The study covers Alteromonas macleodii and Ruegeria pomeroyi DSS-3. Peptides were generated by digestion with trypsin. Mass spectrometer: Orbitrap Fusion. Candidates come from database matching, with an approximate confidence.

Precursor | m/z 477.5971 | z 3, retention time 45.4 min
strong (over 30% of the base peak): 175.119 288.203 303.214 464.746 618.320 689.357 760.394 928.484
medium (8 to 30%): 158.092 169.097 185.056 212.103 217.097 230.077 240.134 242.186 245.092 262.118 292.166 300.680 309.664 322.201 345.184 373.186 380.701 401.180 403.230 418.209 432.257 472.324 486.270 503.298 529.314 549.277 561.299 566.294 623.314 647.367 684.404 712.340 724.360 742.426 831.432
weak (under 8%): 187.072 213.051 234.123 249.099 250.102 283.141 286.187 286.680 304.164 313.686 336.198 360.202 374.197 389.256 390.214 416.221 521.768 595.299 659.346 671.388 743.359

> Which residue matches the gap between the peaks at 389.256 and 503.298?
The gap is 114.042, which matches asparagine (N), residue mass 114.043.

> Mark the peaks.
175.119: y1, 303.214: y2, 432.257: y3, 561.299: y4, 618.320: y5, 309.664: y5^2, 689.357: y6, 345.184: y6^2, 760.394: y7, 380.701: y7^2, 831.432: y8, 416.221: y8^2, 928.484: y9, 464.746: y9^2, 521.768: y10^2, 595.299: y11^2, 659.346: y12^2, 242.186: b2, 389.256: b3, 503.298: b4, 300.680: b5^2, 671.388: b6, 336.198: b6^2, 742.426: b7, 158.092: y1-17, 286.187: y2-17, 486.270: b4-17, 292.166: b5-17^2, 169.097: PA internal, 187.072: GE internal, 212.103: NP internal, 234.123: FN-28 internal, 240.134: PAA internal, 262.118: FN internal, 283.141: NPA internal, 390.214: KFN internal

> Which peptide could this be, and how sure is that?
LKFNPAAAGEEKR (confidence 99%)

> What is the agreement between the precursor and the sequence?
Calc. m/z 477.5965, error +1.2 ppm.

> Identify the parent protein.
Cytoplasmic protein (SPO3566, Q5LMJ7, Ruegeria pomeroyi), residues 77 to 89.

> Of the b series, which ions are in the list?
b2, b3, b4, b5, b6 and b7.

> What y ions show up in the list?
y1, y2, y3, y4, y5, y6, y7, y8, y9, y10, y11 and y12.